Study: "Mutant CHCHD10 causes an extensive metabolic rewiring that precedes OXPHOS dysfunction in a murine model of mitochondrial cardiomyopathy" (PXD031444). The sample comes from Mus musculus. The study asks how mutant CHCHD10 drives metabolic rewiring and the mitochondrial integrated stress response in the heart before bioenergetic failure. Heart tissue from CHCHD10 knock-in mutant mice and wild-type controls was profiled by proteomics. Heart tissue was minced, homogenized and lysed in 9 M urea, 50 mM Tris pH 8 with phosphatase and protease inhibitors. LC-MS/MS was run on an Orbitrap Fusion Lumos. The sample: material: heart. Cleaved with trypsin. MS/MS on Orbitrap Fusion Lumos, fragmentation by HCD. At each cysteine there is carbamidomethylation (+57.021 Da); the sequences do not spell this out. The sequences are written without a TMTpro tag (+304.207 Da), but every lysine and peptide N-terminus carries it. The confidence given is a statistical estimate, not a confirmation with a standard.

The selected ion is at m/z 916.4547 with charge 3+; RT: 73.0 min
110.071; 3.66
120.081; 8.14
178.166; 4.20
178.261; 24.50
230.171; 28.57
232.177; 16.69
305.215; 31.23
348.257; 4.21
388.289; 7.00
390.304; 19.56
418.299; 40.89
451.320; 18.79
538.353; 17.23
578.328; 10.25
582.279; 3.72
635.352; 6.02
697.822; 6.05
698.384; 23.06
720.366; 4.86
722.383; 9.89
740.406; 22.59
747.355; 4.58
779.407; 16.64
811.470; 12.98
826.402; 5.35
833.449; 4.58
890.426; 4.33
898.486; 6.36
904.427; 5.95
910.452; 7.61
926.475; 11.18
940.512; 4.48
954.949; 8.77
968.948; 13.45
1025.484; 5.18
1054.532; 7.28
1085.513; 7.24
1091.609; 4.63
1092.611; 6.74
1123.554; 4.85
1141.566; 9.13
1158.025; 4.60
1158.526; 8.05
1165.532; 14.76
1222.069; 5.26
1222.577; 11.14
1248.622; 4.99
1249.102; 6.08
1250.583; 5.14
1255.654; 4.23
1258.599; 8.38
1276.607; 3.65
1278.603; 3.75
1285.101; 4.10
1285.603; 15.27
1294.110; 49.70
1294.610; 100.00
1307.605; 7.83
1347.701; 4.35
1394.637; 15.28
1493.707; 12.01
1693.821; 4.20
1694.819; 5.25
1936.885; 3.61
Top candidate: LCGSGFQSIVSGCQEICSK with a sodium ion in place of a proton (+21.982 Da) (unlocalised), 90%
From protein: 3-ketoacyl-CoA thiolase, mitochondrial (Acaa2, Q8BWT1)
Peak labels: immonium F = 120.08; intact tag = 305.22; a1 = 390.30; b1 = 418.30; y1 = 451.32; y2 = 538.35; b2 = 578.33; b3 = 635.35; y9²⁺ = 697.82; y3 = 698.38; b4 = 722.38; y10²⁺ = 747.36; b5 = 779.41; y4 = 811.47; prec-H2O³⁺ = 910.45; b6 = 926.48; b7 = 1054.53; y17²⁺ = 1085.51; b8-H2O = 1123.55; b8 = 1141.57; y18²⁺ = 1165.53; y7 = 1250.58; y8 = 1307.61; y9 = 1394.64; y10 = 1493.71; y12 = 1693.82; y12+i = 1694.82; b15 = 1936.89